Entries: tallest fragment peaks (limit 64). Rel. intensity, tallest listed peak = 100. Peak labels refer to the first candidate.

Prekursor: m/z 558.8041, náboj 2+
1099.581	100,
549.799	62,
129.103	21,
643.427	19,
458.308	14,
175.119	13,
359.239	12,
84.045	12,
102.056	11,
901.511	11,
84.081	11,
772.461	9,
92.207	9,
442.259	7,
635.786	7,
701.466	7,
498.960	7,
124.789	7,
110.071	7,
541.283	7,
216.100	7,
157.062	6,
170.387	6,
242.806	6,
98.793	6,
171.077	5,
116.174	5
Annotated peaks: 175.12: y1 | 359.24: y3 | 458.31: y4 | 643.43: y6 | 772.46: y7 | 901.51: y8 | 216.10: b2 | 442.26: y8-18^2 | 549.80: p-18^2 | 84.05: immonium E-18 | 84.08: immonium K-17 | 102.06: immonium E
Best candidate: QSEEGKVALR (99%)
Mods: none | Chemical formula: C46H81N15O17 | Monoisotopic mass: 1115.5935 Da | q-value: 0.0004 | Measured neutral mass: 1115.594 Da | Stretches of unproven order: Q1-S2, G5-K6, A8-L9

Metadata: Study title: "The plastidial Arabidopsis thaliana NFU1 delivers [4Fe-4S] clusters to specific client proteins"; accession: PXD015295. organism=Arabidopsis thaliana. The sample: material: seedlings; time: 14 days; extract: anti-GFP co-immunoprecipitate. Peptides were produced with trypsin as the protease. Run on Q Exactive. Fragment m/z values are singly charged equivalents where a charge could be assigned, and as recorded otherwise.